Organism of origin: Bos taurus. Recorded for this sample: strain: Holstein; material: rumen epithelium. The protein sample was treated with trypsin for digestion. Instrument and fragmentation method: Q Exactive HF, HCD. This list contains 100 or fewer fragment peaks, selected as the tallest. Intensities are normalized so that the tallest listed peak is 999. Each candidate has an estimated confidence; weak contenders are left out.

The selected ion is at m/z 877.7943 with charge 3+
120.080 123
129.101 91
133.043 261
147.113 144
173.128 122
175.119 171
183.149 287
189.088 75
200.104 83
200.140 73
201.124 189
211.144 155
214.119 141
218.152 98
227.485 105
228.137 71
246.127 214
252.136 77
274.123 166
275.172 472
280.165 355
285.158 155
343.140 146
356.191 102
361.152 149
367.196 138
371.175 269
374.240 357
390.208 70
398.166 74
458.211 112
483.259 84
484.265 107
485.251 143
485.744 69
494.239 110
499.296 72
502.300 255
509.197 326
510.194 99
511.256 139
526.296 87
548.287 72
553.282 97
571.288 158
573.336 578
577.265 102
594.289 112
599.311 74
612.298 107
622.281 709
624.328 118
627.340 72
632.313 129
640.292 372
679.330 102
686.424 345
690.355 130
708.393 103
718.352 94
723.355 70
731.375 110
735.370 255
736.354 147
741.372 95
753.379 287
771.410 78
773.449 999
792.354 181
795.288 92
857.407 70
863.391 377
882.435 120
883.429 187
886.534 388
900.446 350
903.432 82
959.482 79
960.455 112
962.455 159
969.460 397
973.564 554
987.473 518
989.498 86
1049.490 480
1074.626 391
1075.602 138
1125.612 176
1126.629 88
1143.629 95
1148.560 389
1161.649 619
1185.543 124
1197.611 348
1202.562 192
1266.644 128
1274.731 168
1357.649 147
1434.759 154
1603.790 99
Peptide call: EPADNILFSPIC[Carbamidomethyl]LSTSLSLAQVGAK
Conf.: very high
PTMs: carbamidomethylation on C12
Monoisotopic mass: 2630.3626 Da
Mass error: -0.6 ppm
Bonds covered: 18 of 24
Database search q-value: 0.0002
Organism: Bos taurus
Order not shown by the fragments: E1-I6, P10-I11
Peak labels: 120.080 imm. F | 129.101 y1-H2O | 133.043 imm. C(cam) | 147.113 y1 | 183.149 PI-CO internal | 189.088 ST internal | 200.104 AQ internal | 200.140 y2-H2O | 201.124 y2-NH3 | 211.144 PI internal | 218.152 y2 | 246.127 IC[Carbamidomethyl]-CO internal | 274.123 IC[Carbamidomethyl] internal | 275.172 y3 | 285.158 QVG internal | 356.191 AQVG internal | 361.152 C[Carbamidomethyl]LS internal | 371.175 PIC[Carbamidomethyl] internal | 374.240 y4 | 398.166 PADN internal | 502.300 y5 | 509.197 b5-H2O | 571.288 PIC[Carbamidomethyl]LS internal | 573.336 y6 | 612.298 a6 | 622.281 b6-H2O | 640.292 b6 | 686.424 y7 | 735.370 b7-H2O | 736.354 b7-NH3 | 753.379 b7 | 773.449 y8 | 882.435 b8-H2O | 883.429 b8-NH3 | 886.534 y9 | 900.446 b8 | 959.482 a9 | 969.460 b9-H2O | 973.564 y10 | 987.473 b9 | 1074.626 y11 | 1143.629 y12-H2O | 1161.649 y12 | 1197.611 b11 | 1274.731 y13 | 1357.649 b12 | 1434.759 y14